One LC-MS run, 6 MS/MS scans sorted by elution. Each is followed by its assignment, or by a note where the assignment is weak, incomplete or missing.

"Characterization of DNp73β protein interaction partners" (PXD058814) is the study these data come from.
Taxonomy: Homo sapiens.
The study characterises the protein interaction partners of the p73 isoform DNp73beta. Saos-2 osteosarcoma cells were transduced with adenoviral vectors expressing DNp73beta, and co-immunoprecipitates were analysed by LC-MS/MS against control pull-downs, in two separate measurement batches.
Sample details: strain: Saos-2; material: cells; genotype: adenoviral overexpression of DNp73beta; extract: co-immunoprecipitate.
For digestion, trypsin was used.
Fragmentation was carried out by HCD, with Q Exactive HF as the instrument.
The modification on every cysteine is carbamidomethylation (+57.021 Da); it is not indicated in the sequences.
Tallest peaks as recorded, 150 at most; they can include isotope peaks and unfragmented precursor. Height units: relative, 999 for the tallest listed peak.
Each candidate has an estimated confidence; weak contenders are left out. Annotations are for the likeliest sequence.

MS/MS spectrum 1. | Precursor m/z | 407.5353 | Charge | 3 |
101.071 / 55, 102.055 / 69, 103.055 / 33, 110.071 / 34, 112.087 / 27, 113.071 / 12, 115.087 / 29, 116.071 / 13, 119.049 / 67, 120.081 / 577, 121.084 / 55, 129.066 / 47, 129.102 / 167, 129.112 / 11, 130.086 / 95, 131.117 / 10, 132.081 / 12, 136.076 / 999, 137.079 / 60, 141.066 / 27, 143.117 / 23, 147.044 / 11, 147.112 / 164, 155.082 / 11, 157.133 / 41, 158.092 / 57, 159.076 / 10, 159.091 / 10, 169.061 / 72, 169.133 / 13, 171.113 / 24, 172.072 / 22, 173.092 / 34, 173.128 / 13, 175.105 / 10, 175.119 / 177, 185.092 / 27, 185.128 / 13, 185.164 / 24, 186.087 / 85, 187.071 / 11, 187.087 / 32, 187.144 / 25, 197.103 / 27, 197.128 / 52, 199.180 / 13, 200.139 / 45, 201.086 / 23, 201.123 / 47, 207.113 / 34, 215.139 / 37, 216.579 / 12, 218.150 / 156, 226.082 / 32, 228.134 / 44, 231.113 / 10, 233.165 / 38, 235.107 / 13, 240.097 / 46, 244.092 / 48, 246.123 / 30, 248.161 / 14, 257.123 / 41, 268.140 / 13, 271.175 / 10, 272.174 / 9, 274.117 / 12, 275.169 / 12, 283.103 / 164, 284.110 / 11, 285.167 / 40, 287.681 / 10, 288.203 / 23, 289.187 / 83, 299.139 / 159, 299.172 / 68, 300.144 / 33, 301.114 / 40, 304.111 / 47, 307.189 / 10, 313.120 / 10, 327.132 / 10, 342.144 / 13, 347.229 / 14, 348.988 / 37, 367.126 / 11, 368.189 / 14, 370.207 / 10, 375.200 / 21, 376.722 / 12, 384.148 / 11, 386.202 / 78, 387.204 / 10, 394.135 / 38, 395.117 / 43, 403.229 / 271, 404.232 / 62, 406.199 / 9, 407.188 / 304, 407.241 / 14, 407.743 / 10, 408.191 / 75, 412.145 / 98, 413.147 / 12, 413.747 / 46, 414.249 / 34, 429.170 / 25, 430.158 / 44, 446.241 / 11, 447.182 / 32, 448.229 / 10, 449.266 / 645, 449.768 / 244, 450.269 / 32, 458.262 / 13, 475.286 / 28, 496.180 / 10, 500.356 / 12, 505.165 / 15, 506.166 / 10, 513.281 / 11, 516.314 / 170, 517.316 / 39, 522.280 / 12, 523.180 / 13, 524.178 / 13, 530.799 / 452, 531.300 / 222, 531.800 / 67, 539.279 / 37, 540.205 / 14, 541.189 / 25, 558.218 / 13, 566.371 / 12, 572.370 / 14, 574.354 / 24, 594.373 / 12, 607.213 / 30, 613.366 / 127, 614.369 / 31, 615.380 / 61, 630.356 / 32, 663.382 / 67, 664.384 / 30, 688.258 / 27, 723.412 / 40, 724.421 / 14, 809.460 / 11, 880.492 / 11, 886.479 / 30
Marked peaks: imm Q (101.071), a1 (102.055), imm F (120.081), imm F iso1 (121.084), y1-H2O (129.102), y1-NH3 (130.086), y1 (147.112), a2 (159.076), b2-H2O (169.061), b2 (187.071), y2-H2O (200.139), y2-NH3 (201.123), y2 (218.150), int. NAA (257.123), y3-H2O (271.175), b3-H2O (283.103), y3 (289.187), int. INA (299.172), b3 (301.114), int. INAA (370.207), int. FIN (375.200), y4-NH3 (386.202), y4-NH3 iso1 (387.204), y4 (403.229), y4 iso1 (404.232), b4-H2O (412.145), b4-H2O iso1 (413.147), int. GNEQ (429.170), b4 (430.158), int. FINA (446.241), y5 (516.314), y5 iso1 (517.316), b5-H2O (540.205), b5-NH3 (541.189), b5 (558.218), y6 (663.382), y6 iso1 (664.384), b6-NH3 (688.258)
Best candidate: EGNEQFINAAK (confidence 99%)
Monoisotopic mass: 1219.5833 Da
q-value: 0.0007

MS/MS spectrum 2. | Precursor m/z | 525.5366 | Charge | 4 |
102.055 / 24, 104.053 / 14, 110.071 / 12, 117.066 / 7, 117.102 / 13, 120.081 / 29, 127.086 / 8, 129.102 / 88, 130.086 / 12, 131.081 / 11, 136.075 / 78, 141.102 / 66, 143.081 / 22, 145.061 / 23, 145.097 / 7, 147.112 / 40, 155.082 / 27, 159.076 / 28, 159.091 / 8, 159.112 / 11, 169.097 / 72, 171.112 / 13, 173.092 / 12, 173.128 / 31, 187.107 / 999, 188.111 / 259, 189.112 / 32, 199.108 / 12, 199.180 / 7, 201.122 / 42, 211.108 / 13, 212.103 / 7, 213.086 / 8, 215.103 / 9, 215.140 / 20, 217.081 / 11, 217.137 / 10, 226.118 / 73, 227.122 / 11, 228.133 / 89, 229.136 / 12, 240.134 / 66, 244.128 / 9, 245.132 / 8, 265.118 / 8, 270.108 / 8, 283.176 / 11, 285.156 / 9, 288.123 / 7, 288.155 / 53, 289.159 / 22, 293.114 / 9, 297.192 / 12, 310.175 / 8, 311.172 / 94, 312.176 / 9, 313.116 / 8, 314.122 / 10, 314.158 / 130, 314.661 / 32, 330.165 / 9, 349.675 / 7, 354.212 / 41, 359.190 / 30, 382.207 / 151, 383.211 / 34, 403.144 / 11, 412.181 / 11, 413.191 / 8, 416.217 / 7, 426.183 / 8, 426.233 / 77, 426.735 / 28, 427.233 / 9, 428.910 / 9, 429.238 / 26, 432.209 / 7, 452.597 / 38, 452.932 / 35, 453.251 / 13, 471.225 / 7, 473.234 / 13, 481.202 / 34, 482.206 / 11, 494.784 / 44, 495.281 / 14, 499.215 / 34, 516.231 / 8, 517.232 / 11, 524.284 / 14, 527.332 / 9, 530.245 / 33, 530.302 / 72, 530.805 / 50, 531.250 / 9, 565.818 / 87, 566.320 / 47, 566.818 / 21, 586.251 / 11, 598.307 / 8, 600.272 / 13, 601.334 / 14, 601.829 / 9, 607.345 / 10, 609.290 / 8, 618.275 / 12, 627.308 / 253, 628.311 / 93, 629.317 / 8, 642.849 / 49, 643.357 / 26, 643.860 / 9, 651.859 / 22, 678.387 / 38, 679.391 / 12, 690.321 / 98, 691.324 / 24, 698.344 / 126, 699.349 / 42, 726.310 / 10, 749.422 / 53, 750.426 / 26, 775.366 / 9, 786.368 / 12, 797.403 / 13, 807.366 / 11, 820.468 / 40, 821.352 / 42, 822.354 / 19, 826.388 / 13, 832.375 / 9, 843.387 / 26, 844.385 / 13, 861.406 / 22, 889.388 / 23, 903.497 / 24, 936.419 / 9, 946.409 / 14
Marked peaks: -
Best candidate: unidentified

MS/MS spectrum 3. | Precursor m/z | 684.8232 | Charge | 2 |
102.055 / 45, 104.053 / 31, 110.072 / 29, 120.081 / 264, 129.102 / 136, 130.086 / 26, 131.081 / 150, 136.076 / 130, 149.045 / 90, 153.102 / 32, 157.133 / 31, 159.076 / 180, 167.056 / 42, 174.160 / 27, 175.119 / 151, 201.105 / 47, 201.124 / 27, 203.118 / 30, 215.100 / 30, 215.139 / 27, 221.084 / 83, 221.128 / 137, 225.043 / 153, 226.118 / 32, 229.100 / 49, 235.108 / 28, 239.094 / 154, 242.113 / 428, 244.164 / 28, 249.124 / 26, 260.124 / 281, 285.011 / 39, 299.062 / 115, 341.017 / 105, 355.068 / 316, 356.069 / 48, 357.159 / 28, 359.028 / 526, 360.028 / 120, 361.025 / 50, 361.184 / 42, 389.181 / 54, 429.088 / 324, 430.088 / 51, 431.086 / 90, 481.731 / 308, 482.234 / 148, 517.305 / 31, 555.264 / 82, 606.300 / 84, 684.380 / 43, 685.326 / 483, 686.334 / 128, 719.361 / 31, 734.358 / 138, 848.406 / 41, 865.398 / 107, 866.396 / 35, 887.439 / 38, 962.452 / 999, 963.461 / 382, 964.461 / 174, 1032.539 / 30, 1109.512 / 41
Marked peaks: imm M (104.053), imm F (120.081), a2 (131.081), b2 (159.076), y1 (175.119), int. PM-CO (201.105), int. TF-CO (221.128), int. PM (229.100), b3-H2O (242.113), int. TF (249.124), b3 (260.124), int. PMQ (357.159), b4-H2O (389.181), y8²⁺ (481.731), y8²⁺ iso1 (482.234), y9²⁺ (555.264), y5 (606.300), y6 (734.358), y7 (865.398), y7 iso1 (866.396), y8 (962.452), y8 iso1 (963.461), y8 iso2 (964.461), y9 (1109.512)
Best candidate: SATFPMQCSALR (confidence 99%)
Monoisotopic mass: 1367.6326 Da
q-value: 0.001

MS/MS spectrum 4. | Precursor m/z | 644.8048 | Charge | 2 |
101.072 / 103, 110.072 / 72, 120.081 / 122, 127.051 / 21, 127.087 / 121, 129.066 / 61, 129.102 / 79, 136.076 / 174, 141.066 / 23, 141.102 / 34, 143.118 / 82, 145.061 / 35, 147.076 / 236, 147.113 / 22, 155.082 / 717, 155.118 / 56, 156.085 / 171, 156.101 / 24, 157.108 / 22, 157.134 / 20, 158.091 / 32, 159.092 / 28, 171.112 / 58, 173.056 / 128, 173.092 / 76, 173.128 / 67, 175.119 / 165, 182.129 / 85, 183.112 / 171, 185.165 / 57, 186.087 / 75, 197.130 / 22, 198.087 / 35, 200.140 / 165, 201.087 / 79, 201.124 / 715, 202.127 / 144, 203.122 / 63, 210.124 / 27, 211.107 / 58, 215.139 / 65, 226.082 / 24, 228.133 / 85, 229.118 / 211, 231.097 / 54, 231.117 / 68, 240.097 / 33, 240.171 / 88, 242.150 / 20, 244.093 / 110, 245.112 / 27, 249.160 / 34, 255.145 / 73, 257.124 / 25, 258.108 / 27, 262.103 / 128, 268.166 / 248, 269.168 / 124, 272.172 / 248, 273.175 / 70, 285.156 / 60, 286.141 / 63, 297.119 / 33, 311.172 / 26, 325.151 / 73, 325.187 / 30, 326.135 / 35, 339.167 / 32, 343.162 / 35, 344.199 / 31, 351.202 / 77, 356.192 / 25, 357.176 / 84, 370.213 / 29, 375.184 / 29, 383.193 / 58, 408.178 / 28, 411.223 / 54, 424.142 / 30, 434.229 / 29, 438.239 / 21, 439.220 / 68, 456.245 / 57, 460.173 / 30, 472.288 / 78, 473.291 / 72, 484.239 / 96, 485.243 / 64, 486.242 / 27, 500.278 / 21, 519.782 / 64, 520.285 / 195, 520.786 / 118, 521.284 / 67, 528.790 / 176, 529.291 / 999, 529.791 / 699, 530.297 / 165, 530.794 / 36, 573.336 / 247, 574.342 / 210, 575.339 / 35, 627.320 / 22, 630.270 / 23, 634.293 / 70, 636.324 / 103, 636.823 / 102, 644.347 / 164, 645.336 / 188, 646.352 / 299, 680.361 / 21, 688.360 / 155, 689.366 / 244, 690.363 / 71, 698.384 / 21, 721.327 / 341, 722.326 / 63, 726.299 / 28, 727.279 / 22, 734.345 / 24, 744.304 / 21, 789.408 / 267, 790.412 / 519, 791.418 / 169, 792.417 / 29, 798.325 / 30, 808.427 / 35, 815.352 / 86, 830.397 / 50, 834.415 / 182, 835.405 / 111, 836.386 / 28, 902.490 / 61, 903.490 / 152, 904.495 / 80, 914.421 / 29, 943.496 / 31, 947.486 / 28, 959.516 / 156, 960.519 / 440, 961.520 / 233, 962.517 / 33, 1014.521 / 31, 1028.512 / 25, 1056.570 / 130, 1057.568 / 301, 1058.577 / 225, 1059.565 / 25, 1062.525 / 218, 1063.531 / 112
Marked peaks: y2-H2O (129.066), y2 (147.076), a2 (173.092), b2 (201.087), b3-H2O (240.097), y3-H2O (244.093), b3 (258.108), y3 (262.103), y4-H2O (357.176), y4 (375.184), y5-H2O (456.245), b7 (630.270), b8-H2O (726.299), b9-NH3 (798.325), b9 (815.352), b10 (914.421)
Best candidate: AEGSDVANAVLDGA (confidence 90%)
Monoisotopic mass: 1287.5943 Da
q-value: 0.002
Organism: Homo sapiens

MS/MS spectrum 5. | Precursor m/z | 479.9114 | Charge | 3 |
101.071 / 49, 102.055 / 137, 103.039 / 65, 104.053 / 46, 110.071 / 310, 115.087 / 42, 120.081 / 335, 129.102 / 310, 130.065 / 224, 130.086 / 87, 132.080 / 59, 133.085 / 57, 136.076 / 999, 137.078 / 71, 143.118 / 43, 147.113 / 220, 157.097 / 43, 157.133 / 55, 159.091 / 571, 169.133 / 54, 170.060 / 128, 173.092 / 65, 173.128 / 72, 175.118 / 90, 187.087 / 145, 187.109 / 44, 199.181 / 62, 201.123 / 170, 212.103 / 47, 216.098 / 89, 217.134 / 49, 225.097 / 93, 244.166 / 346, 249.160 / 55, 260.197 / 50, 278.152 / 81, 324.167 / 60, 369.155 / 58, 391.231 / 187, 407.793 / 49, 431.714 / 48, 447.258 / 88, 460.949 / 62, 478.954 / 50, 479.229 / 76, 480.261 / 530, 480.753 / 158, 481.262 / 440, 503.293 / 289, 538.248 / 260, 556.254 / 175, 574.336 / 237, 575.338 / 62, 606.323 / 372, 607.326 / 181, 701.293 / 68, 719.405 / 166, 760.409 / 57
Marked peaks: imm Q (101.071), imm M (104.053), imm H (110.071), imm F (120.081), y1-H2O (129.102), y1-NH3 (130.086), imm Y (136.076), imm Y iso1 (137.078), y1 (147.113), int. LS-CO (173.128), int. SV (187.109), int. LS (201.123), int. SQ (216.098), b2 (225.097), y2 (244.166), b3 (324.167), y3 (391.231), b5-H2O (538.248), b5 (556.254), y5 (606.323), y5 iso1 (607.326), y6 (719.405)
Best candidate: HSVMTYLSQFPK (confidence 99%)
Monoisotopic mass: 1436.7122 Da
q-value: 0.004

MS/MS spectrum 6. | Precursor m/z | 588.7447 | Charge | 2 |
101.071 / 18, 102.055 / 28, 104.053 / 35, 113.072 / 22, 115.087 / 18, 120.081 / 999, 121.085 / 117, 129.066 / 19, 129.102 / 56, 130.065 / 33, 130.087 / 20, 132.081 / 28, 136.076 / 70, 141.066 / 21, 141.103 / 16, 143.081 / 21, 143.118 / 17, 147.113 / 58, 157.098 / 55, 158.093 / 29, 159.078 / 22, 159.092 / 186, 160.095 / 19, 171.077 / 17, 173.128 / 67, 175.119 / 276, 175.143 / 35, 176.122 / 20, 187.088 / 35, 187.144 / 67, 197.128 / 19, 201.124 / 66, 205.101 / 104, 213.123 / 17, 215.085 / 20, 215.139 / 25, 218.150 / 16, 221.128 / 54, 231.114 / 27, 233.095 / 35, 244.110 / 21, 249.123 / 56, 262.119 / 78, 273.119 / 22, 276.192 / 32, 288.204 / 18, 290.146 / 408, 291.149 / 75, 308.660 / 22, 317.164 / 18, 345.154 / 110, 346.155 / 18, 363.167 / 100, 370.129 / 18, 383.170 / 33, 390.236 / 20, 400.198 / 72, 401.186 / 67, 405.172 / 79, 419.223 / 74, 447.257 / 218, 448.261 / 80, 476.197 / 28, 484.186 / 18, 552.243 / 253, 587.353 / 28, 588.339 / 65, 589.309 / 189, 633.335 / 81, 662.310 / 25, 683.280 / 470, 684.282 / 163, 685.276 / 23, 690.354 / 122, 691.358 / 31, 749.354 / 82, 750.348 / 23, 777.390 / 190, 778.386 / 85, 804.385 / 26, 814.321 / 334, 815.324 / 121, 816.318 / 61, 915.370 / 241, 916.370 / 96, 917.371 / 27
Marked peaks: imm M (104.053), imm F (120.081), imm F iso1 (121.085), y1-NH3 (158.093), y1 (175.119), y1 iso1 (176.122), int. TM-CO (205.101), int. TM-H2O (215.085), int. FT-CO (221.128), int. FT-H2O (231.114), int. TM (233.095), b3-H2O (244.110), int. FT (249.123), b3 (262.119), y2-NH3 (273.119), y2 (290.146), y2 iso1 (291.149), b4-H2O (345.154), b4-H2O iso1 (346.155), b4 (363.167), y3 (405.172), b5-H2O (476.197), y4 (552.243), y5 (683.280), y5 iso1 (684.282), y6 (814.321), y6 iso1 (815.324), y7 (915.370), y7 iso1 (916.370), y7 iso2 (917.371)
Best candidate: GGFTMMFDDR (confidence 99%)
Monoisotopic mass: 1175.4740 Da
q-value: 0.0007
Organism: Homo sapiens